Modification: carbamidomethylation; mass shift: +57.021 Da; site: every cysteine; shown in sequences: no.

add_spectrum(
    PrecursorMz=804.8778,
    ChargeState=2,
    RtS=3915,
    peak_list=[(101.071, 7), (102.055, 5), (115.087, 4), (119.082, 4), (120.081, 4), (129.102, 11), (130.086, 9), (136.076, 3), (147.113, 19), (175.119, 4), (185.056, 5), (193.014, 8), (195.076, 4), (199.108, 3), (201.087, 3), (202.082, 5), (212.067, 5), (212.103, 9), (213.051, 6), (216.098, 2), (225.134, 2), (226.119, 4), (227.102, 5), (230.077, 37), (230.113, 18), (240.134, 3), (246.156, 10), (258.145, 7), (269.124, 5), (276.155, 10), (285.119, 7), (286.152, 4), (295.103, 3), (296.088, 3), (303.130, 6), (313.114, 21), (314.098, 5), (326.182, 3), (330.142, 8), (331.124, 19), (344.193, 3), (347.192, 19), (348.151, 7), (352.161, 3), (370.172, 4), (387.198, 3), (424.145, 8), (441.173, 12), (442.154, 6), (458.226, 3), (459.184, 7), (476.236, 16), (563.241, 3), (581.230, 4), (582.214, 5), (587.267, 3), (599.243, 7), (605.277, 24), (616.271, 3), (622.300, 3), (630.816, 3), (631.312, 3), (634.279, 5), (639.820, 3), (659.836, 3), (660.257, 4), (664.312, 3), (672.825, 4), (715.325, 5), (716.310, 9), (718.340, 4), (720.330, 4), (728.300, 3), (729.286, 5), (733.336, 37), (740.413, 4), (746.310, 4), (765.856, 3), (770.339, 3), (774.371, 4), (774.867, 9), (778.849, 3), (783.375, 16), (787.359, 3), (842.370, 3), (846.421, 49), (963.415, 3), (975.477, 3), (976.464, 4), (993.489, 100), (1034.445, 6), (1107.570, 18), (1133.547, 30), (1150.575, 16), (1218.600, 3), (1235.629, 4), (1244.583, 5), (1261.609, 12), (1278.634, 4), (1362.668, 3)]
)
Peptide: DNTQR(cit)FLQEEAEK 99%
Mods: citrullination on R5; Monoisotopic mass: 1607.7427 Da; Backbone bonds with an ion: 11 of 12; From protein: Plectin (PLEC, Q15149); Observed mass: 1607.741 Da; Order taken from the database: D1-N2
Ions assigned: 993.489 = y8 | 846.421 = y7 | 733.336 = y6 | 230.077 = b2 | 1133.547 = y9-NH3 | 605.277 = y5 | 313.114 = b3-H2O | 347.192 = y3 | 331.124 = b3 | 147.113 = y1 | 230.113 = internal TQ | 476.236 = y4 | 1150.575 = y9 | 441.173 = b4-H2O | 1261.609 = y10-NH3 | 129.102 = y1-H2O | 276.155 = y2 | 212.103 = internal TQ-H2O | 130.086 = y1-NH3 | 716.310 = y6-NH3 | 258.145 = y2-H2O | 459.184 = b4 | 599.243 = b5-NH3 | 101.071 = immonium Q | 442.154 = b4-NH3 | 303.130 = a3 | 213.051 = b2-NH3 | 715.325 = y6-H2O | 212.067 = b2-H2O | 102.055 = immonium E | 202.082 = a2 | 314.098 = b3-NH3 | 120.081 = immonium F | 746.310 = b6-NH3 | 1278.634 = y10 | 286.152 = internal QR(cit) | 976.464 = y8-NH3 | 387.198 = internal TQR(cit) | 201.087 = internal EA | 458.226 = y4-H2O | 587.267 = y5-H2O | 631.312 = y10-NH3²⁺ | 639.820 = y10²⁺ | 975.477 = y8-H2O | 630.816 = y10-H2O²⁺ | 616.271 = b5 | 216.098 = internal NT

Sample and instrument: Derived from Homo sapiens. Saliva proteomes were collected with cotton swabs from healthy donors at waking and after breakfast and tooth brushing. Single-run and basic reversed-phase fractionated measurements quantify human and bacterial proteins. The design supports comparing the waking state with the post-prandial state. Sample details: material: saliva; clinical group: healthy; fraction: 8. The digesting enzyme was trypsin. Fragmentation by HCD.